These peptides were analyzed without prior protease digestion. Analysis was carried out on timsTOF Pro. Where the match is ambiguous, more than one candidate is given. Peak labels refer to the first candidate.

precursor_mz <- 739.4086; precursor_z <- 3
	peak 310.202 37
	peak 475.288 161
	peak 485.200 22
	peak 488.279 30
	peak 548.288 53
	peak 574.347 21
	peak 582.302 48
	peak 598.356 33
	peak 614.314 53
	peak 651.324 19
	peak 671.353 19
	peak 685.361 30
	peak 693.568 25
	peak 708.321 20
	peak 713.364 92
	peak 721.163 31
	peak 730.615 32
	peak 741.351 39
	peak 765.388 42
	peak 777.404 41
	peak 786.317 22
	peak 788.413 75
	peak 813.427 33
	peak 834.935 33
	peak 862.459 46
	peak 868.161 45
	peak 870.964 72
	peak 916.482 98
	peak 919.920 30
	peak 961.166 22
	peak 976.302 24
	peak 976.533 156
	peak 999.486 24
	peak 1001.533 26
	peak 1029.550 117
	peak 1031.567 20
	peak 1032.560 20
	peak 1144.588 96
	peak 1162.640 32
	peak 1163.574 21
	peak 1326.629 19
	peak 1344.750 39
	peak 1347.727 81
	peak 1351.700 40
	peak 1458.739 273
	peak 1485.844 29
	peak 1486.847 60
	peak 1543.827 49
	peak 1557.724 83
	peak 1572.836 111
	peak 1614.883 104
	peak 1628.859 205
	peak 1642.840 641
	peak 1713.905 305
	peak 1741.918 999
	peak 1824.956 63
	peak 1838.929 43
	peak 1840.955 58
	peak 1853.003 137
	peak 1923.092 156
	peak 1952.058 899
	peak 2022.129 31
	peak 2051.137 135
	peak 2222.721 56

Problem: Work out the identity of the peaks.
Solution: 475.288 [y4] | 574.347 [y5] | 788.413 [b6] | 916.482 [b7] | 1029.550 [b8] | 1144.588 [b9] | 1458.739 [b12] | 1642.840 [b14] | 1741.918 [b15] | 1952.058 [b17] | 976.533 [b17^2+] | 2051.137 [b18] | 777.404 [b13-18^2+] | 813.427 [b14-17^2+] | 862.459 [b15-18^2+]

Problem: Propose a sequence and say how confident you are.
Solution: IARFWNQLDKADIAVPLVF - 0.98